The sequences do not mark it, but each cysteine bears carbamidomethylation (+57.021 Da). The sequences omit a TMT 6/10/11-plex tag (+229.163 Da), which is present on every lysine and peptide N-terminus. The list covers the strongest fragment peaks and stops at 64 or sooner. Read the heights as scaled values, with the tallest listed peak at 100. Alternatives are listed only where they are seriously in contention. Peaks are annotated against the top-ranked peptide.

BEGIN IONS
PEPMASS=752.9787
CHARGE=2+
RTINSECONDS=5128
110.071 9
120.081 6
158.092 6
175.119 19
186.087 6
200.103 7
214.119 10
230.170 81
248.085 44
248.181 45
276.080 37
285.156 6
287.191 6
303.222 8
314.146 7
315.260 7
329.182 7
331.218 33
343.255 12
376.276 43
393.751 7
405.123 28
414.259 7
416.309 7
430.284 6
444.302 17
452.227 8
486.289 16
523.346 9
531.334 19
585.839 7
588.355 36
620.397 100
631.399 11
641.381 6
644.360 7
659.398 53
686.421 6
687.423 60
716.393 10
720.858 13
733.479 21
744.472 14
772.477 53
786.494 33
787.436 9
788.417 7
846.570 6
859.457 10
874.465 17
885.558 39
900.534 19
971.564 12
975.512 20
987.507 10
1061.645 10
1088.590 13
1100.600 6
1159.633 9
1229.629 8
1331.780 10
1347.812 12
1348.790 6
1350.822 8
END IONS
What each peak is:
120.081	F immonium
230.170	cleaved tag
303.222	a1
329.182	int. ISQ
331.218	b1
376.276	y1
416.309	a2
444.302	b2
523.346	y2
531.334	b3
620.397	y3
631.399	a4
641.381	b4-H2O
659.398	b4
733.479	y4
744.472	prec-NH3²⁺
772.477	b5
846.570	y5
885.558	b6
1061.645	y7
Rank 1: TISQIIPFK
Posterior probability: 0.99
Molecular formula: C66[13C]8H123N13[15N]2O17; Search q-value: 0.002; Measured neutral mass: 1503.943 Da; Peptide ends: one end was not made by the enzyme

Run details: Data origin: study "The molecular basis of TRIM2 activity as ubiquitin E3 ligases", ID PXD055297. Species in the dataset: Homo sapiens and Mus musculus. Digest: trypsin. These are HCD spectra.